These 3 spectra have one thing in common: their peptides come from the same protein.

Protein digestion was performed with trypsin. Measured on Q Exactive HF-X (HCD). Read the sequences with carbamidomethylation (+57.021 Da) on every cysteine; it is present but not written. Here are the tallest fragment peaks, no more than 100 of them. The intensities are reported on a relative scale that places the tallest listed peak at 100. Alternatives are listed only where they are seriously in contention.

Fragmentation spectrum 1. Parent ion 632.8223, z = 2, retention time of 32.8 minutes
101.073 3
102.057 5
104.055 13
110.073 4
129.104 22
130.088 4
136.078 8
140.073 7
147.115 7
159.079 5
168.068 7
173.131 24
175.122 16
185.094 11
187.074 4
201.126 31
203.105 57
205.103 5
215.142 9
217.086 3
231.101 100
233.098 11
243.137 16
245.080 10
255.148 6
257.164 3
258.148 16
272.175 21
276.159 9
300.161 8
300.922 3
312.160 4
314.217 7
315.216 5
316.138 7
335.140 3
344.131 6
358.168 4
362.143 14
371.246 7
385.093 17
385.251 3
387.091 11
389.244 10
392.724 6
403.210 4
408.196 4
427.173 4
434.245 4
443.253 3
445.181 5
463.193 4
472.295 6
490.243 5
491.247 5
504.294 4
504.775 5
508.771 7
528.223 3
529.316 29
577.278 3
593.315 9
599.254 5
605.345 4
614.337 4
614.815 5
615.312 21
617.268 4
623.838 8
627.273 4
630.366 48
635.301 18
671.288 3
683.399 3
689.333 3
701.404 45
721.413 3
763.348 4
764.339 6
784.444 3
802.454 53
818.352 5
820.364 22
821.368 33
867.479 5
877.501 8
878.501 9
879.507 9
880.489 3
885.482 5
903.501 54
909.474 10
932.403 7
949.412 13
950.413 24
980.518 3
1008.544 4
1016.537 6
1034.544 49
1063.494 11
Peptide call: TEMTTATGTVPR (confident)
Peak assignments:
- 102.057: imm(E)
- 104.055: imm(M)
- 159.079: internal TG
- 175.122: y1
- 203.105: a2
- 205.103: internal MT-CO
- 231.101: b2
- 233.098: internal MT
- 255.148: y2-NH3
- 258.148: internal GTV
- 272.175: y2
- 344.131: b3-H2O
- 362.143: b3
- 371.246: y3
- 392.724: y8-H2O^2
- 443.253: y9-H2O^2
- 445.181: b4-H2O
- 463.193: b4
- 472.295: y4
- 508.771: y10-H2O^2
- 529.316: y5
- 617.268: b6-H2O
- 630.366: y6
- 683.399: y7-H2O
- 701.404: y7
- 784.444: y8-H2O
- 802.454: y8
- 903.501: y9
- 1016.537: y10-H2O
- 1034.544: y10
Likely also present: SLLEGEGSSGGGGR (2+), giving b2 201.126, y5 403.210, y6 490.243, y7 577.278, y9 763.348, y10 820.364, y11 949.412

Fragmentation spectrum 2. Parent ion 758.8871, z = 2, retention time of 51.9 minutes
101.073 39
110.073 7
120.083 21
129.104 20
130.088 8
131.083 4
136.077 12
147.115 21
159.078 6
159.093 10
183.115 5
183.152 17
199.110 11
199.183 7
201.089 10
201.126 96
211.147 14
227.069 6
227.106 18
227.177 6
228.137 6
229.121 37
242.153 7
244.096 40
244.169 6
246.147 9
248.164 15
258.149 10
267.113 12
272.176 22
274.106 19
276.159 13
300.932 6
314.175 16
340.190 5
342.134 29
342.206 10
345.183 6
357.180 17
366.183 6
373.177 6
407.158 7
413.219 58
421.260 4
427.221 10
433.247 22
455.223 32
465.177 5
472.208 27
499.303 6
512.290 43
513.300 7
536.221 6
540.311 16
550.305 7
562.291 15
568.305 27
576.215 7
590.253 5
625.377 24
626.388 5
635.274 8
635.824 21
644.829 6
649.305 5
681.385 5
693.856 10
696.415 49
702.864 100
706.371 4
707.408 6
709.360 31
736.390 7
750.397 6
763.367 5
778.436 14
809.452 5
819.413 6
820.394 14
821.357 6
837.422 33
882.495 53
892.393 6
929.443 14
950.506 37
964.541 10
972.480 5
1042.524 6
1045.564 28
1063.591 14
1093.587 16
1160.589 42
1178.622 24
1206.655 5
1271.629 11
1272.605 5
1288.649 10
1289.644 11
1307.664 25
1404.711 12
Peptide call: DLQDYWAIVHEK (confident)
Peak assignments:
- 101.073: imm(Q)
- 110.073: imm(H)
- 129.104: y1-H2O
- 130.088: y1-NH3
- 136.077: imm(Y)
- 147.115: y1
- 159.093: imm(W)
- 201.126: a2
- 229.121: b2
- 258.149: y2-H2O
- 276.159: y2
- 357.180: b3
- 366.183: internal VHE
- 413.219: y3
- 421.260: internal AIVH
- 472.208: b4
- 512.290: y4
- 536.221: internal DYWA
- 625.377: y5
- 635.274: b5
- 635.824: y10-H2O^2
- 644.829: y10^2
- 696.415: y6
- 821.357: b6
- 882.495: y7
- 892.393: b7
- 1045.564: y8
- 1160.589: y9
- 1271.629: y10-NH3
- 1288.649: y10
- 1289.644: y10 isotope
Likely also present: IPEDLLQFEGQTK (2+), giving b2 211.147, y2 248.164, b3 340.190, y4 433.247, b4 455.223, y5 562.291, b5 568.305, y6 709.360, b7 809.452, y7 837.422, y8 950.506, y9 1063.591, y10 1178.622, y11 1307.664, y12 1404.711

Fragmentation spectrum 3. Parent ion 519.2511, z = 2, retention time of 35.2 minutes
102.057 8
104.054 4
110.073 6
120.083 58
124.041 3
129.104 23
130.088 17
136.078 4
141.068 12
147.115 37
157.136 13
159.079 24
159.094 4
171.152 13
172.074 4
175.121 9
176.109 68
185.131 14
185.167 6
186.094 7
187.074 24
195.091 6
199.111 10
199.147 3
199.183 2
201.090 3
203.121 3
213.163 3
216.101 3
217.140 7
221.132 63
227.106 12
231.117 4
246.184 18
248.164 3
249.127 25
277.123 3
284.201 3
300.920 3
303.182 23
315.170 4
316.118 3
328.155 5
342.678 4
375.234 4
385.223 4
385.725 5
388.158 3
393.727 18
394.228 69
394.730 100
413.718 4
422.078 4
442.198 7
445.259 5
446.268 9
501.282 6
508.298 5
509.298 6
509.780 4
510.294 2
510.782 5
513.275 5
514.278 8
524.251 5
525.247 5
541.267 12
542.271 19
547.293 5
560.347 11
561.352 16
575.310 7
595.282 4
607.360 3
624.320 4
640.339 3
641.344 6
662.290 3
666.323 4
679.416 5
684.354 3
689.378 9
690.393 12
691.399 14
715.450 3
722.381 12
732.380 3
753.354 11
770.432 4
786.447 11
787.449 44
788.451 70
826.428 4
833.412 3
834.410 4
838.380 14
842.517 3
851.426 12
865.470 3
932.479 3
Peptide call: GEEFEAEVK (confident)
Peak assignments:
- 102.057: imm(E)
- 120.083: imm(F)
- 129.104: y1-H2O
- 130.088: y1-NH3
- 147.115: y1
- 159.079: a2
- 187.074: b2
- 246.184: y2
- 316.118: b3
- 446.268: y4
- 575.310: y5
- 722.381: y6
- 833.412: y7-H2O
- 851.426: y7

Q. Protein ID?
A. Penicillin-binding protein 2 (RAK27_06290, A0AAW9K055, Carnobacterium maltaromaticum).

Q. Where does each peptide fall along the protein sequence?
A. GEEFEAEVK (45-53), TEMTTATGTVPR (55-66), DLQDYWAIVHEK (124-135).

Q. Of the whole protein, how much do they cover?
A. 33 of 684 residues (5%).